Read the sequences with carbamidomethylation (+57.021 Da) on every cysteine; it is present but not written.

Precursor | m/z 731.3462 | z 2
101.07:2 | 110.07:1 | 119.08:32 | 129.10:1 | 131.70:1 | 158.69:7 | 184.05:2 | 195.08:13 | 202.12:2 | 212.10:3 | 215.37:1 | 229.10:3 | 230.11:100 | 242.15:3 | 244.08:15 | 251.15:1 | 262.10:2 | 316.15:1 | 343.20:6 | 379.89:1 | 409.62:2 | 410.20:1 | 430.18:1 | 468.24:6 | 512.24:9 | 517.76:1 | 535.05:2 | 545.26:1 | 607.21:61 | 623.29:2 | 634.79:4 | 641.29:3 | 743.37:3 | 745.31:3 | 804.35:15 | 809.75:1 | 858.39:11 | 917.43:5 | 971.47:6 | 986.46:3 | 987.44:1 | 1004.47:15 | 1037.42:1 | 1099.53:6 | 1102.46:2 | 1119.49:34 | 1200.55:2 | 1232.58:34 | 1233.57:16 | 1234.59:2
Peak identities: y2 +QD = 262.10, y4 +HI = 512.24, y5 +E = 641.29, y6 +Y = 804.35, y7 +L = 917.43, y8 +S = 1004.47, y9 +D = 1119.49, y10 +I = 1232.58, b2 +TQ = 230.11, b3 +I = 343.20, b5 +DS = 545.26, y5-H2O = 623.29, y8-H2O = 986.46, y8-NH3 = 987.44, y9-NH3 = 1102.46, b2-H2O = 212.10, a2 = 202.12, internal QI = 242.15, internal HI = 251.15, internal IDS = 316.15, immonium Q = 101.07, immonium H = 110.07
Suggested sequence: TQIDSLYEHIQD (confidence 99%)
Formula: C63H96N16O24
Theoretical neutral mass: 1460.6783 Da
Explained intensity: 55%
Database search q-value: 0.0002
Protein's organism: Homo sapiens
Measured neutral mass: 1460.678 Da

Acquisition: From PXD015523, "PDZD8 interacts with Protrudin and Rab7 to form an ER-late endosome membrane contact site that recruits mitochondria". Sample: Homo sapiens. The study identifies interaction partners of the ER protein PDZD8 and of Protrudin (ZFYVE27) to characterise an ER–late endosome membrane contact site. Endogenous proteins were immunoprecipitated from crosslinked HCT116 cells with anti-PDZD8 or anti-Protrudin antibodies, or without antibody as control, in three biological replicates each, and analysed by label-free mass spectrometry. Sample conditions: strain: HCT116; material: cells; treatment: DSP crosslinking; extract: immunoprecipitation, on-bead tryptic digest. For digestion, trypsin was used. The mass spectrometer used for acquisition was Q Exactive Plus. Multiply charged fragments may be listed at their singly charged m/z, since the data were charge-deconvoluted.